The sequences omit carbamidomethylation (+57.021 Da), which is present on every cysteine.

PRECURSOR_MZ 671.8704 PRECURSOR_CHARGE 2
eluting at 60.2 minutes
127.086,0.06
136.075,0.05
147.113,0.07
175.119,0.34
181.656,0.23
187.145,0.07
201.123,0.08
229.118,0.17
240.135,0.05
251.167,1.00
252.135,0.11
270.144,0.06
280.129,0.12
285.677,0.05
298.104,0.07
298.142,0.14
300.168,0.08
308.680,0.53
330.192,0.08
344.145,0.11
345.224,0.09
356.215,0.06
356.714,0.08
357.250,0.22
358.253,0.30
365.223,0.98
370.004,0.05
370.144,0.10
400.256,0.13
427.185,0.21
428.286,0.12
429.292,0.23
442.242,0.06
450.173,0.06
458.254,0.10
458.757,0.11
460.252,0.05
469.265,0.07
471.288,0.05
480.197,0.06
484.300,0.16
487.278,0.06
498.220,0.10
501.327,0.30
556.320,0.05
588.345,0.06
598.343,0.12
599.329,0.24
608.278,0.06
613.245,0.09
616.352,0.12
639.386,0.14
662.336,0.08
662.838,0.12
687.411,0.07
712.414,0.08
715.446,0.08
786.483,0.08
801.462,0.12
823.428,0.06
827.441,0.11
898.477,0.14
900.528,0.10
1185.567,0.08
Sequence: VEDVVNVGDKLR, 0.90
Modifications: none
Calculated mass: 1341.7252 Da
Mass error: +0.8 ppm
Intensity explained: 12%
Bond coverage: 7 of 11
Species: Mycobacterium tuberculosis
Residues whose order the peaks leave open: V1-E2, G8-L11
Fragment assignments: 175.119 [y1], 201.123 [a2], 229.118 [b2], 344.145 [b3], 588.345 [y5], 687.411 [y6], 801.462 [y7], 900.528 [y8]

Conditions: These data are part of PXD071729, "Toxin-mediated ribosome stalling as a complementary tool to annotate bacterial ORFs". Organism: Mycobacterium tuberculosis H37Rv. Digestion: trypsin. The instrument in this experiment was Orbitrap Eclipse.